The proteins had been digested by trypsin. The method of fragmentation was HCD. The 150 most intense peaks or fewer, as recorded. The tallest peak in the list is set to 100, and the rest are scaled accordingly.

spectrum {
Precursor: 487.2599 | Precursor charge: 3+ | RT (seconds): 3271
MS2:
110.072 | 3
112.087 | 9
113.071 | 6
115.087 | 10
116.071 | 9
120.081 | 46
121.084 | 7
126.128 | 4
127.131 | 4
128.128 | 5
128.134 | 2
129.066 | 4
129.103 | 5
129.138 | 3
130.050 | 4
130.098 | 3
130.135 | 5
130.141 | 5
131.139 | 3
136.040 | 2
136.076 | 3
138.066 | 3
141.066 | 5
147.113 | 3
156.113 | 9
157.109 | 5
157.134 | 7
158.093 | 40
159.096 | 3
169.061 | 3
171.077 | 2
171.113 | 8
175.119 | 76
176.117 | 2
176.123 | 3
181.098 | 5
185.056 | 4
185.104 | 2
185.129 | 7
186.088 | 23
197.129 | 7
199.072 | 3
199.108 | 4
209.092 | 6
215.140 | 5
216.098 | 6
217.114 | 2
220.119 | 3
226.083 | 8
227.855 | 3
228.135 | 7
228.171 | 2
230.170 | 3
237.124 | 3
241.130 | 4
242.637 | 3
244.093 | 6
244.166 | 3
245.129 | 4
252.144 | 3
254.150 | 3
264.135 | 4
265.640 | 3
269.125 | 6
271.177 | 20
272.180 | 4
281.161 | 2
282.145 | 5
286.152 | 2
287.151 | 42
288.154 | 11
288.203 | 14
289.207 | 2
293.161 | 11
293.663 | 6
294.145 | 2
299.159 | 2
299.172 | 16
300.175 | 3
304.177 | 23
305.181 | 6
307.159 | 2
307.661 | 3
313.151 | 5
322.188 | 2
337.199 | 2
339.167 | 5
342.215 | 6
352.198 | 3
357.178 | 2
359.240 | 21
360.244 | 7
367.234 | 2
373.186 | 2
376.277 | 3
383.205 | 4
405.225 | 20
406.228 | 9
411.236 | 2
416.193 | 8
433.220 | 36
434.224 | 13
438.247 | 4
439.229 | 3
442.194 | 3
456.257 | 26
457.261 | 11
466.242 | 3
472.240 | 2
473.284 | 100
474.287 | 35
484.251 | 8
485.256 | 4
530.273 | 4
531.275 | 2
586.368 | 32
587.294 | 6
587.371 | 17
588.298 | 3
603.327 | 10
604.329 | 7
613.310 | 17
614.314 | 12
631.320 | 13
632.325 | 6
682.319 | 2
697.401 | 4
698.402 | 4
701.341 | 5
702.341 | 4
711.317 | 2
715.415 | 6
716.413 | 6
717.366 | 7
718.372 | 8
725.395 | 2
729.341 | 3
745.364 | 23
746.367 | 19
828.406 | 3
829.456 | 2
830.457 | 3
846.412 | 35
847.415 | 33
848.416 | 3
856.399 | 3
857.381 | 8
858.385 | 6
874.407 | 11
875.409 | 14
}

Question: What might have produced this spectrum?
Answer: FREPTNEINALR
Assignment confidence: very high, 99%

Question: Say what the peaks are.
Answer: y1 175.12 | y2 288.20 | y3 359.24 | y4 473.28 | y5 586.37 | y6 715.42 | y7 829.46 | b2 304.18 | b3 433.22 | b3²⁺ 217.11 | b4 530.27 | b4²⁺ 265.64 | b5 631.32 | b6 745.36 | b6²⁺ 373.19 | b7 874.41 | y1-H2O 157.11 | y1-NH3 158.09 | y2-NH3 271.18 | y3-NH3 342.22 | y4-NH3 456.26 | y6-H2O 697.40 | b2-NH3 287.15 | b3-NH3 416.19 | b5-H2O 613.31 | b5-H2O²⁺ 307.16 | b7-H2O 856.40 | b7-NH3 857.38 | a3 405.23 | a5 603.33 | a6 717.37 | a7 846.41 | int AL-CO 157.13 | int PT-CO 171.11 | int PT-H2O 181.10 | int AL 185.13 | int NA 186.09 | int PT 199.11 | int TN 216.10 | int NE-H2O 226.08 | int IN 228.14 | int NE 244.09 | int RE 286.15 | int INA 299.17 | int PTN 313.15 | int NEI-H2O 339.17 | int NEI 357.18 | int REP 383.21 | int EPTN 442.19 | int REPT 484.25 | immonium R-NH3 112.09 | immonium F 120.08 | tag reporter 126.13 | tag reporter 127.13 | tag reporter 128.13 | tag reporter 128.13 | tag reporter 129.14 | tag reporter 130.14 | tag reporter 130.14 | tag reporter 131.14 | immonium F 13C 121.08 | y1-NH3 13C 159.10 | y1 13C 176.12 | y2-NH3 13C 272.18 | b2-NH3 13C 288.15 | y2 13C 289.21 | int INA 13C 300.18 | b2 13C 305.18 | y3 13C 360.24 | a3 13C 406.23 | b3 13C 434.22 | y4-NH3 13C 457.26 | y4 13C 474.29 | int REPT 13C 485.26 | b4 13C 531.28 | y5 13C 587.37 | a5 13C 604.33 | b5-H2O 13C 614.31 | b5 13C 632.33 | b6 13C 746.37 | a7 13C 847.42 | a7 13C2 848.42 | b7-NH3 13C 858.39

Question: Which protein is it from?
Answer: Cytochrome c oxidase subunit 4 (COX4, Q9VIQ8), residues 65 to 76.